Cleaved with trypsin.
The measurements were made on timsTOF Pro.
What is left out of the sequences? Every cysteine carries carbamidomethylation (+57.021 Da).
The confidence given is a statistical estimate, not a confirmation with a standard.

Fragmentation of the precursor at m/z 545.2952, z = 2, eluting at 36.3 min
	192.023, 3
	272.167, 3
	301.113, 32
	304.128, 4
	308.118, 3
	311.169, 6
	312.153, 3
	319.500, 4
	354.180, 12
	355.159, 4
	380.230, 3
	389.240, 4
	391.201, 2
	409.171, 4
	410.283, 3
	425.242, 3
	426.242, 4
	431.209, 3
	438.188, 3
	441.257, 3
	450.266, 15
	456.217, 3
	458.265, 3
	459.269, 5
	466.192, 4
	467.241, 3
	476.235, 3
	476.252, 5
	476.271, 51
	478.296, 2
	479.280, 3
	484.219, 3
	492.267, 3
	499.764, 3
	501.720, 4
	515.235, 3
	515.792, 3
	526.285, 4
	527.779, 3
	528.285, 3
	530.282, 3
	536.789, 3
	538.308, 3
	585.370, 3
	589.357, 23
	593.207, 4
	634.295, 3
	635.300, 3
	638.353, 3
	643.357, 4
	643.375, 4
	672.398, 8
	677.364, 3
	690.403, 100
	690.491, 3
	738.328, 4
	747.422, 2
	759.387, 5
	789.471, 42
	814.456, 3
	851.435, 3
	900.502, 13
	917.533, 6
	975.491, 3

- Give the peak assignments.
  [(389.24, "y3+"), (476.27, "y4+"), (589.36, "y5+"), (690.40, "y6+"), (789.47, "y7+"), (917.53, "y8+"), (459.27, "y8++"), (301.11, "b3+"), (458.27, "y4-H2O+"), (672.40, "y6-H2O+"), (900.50, "y8-NH3+"), (450.27, "y8-H2O++")]

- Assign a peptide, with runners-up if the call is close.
  GDQVTISEIK (firm)

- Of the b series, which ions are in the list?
  b3.

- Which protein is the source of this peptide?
  GldM (gldM, Q5EGM3), residues 482 to 491 (not unique: other genes encoding it, 2).

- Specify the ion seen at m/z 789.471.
  Peak at m/z 789.471, assigned y7+: the last 7 residues (VTISEIK), charge 1+.